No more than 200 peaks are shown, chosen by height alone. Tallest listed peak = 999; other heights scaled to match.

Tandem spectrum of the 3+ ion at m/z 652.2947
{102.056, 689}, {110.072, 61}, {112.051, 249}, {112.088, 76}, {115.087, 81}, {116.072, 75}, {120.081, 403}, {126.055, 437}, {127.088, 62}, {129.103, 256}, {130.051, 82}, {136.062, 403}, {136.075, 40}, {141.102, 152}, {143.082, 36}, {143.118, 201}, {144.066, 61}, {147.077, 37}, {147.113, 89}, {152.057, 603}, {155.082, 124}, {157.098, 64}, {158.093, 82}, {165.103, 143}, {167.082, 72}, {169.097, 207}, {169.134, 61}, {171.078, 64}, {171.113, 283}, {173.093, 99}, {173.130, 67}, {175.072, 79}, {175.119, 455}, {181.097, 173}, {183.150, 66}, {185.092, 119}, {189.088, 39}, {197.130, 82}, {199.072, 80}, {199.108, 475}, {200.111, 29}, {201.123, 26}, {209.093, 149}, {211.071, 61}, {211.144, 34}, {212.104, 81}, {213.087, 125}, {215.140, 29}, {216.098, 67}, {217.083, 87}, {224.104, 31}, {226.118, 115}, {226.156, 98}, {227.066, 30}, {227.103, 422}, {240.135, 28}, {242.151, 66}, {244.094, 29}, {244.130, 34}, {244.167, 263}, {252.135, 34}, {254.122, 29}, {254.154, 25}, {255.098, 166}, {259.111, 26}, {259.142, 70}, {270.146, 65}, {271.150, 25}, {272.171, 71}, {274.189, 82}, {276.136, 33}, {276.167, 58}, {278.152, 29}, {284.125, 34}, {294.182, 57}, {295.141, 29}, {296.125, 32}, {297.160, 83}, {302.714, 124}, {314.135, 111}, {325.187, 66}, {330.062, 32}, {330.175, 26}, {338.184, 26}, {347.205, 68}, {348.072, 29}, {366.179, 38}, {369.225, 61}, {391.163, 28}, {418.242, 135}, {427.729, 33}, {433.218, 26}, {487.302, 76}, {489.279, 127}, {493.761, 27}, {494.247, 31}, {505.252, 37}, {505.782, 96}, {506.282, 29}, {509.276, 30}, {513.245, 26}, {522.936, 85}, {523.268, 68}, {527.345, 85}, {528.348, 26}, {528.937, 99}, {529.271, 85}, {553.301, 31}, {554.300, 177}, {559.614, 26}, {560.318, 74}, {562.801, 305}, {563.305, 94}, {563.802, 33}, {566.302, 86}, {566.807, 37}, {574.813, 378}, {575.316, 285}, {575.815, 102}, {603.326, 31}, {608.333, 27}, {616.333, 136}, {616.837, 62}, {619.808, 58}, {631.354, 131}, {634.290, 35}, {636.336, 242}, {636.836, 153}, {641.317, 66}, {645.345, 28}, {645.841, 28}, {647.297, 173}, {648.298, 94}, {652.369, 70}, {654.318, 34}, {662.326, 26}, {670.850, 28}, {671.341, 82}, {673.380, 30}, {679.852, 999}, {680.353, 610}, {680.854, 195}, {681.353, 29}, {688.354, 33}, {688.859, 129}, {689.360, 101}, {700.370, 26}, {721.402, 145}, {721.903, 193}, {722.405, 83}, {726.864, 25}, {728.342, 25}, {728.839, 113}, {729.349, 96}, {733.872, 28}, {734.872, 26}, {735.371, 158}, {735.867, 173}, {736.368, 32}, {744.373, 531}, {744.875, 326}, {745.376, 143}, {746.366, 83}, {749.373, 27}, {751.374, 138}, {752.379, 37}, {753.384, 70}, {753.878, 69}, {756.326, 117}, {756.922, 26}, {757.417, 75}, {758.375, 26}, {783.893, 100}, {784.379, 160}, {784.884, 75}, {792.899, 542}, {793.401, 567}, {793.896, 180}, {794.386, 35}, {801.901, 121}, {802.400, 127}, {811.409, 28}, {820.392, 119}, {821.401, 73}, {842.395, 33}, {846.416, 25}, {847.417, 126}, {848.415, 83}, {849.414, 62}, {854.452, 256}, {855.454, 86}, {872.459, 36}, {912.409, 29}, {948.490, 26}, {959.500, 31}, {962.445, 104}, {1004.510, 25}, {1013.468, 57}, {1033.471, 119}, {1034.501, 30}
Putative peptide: [Acetyl]-TEPESFNRPGS[Phospho]AAAAATR, probability 99%
Calculated mass: 1953.8582 Da
Matched intensity: 39%
Protein's organism: Neurospora crassa
Stretches of unproven order: E2-E4, S5-S11
Fragment matches: 102.056: Imm-E, 112.088: Imm-R-NH3, 116.072: a1+, 120.081: Imm-F, 144.066: b1+, 158.093: y1-NH3+, 165.103: y3-H2O++, 175.119: y1+, 226.118: int. AAT-H2O, 244.130: int. AAT, 255.098: b2-H2O+, 259.142: y2-NH3+, 276.167: y2+, 296.125: int. PES-H2O, 314.135: int. PES, 330.175: y3-NH3+, 347.205: y3+, 391.163: y8-NH3++, 418.242: y4+, 427.729: y10-H3PO4++, 489.279: y5+, 505.252: int. SFNR, 505.782: y11-H3PO4++, 506.282: y11-H3PO4++ isotope, 560.318: y6+, 562.801: y12-H3PO4++, 563.305: y12-H3PO4++ isotope, 563.802: y12-H3PO4++ 2nd isotope, 631.354: y7+, 636.336: y13-H3PO4++, 636.836: y13-H3PO4++ isotope, 679.852: y14-H3PO4++, 680.353: y14-H3PO4++ isotope, 680.854: y14-H3PO4++ 2nd isotope, 681.353: y14-H3PO4++ 3rd isotope, 700.370: y8-H3PO4+, 728.839: y14++, 744.373: y15-H3PO4++, 744.875: y15-H3PO4++ isotope, 745.376: y15-H3PO4++ 2nd isotope, 792.899: y16-H3PO4++, 793.401: y16-H3PO4++ isotope, 793.896: y16-H3PO4++ 2nd isotope, 854.452: y10-H3PO4+, 855.454: y10-H3PO4+ isotope

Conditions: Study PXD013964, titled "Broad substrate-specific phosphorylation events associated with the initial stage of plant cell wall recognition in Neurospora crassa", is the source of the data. Organism: Neurospora crassa. Sample details: strain: FGSC 2489; genotype: wild type; medium: Vogel's salts, pre-grown on 2% sucrose; treatment: glucomannodextrins; dose: 2 mM; time: 2 minute; extract: IMAC phosphopeptide enrichment. Peptides were generated by digestion with trypsin. The spectra were recorded on Q Exactive.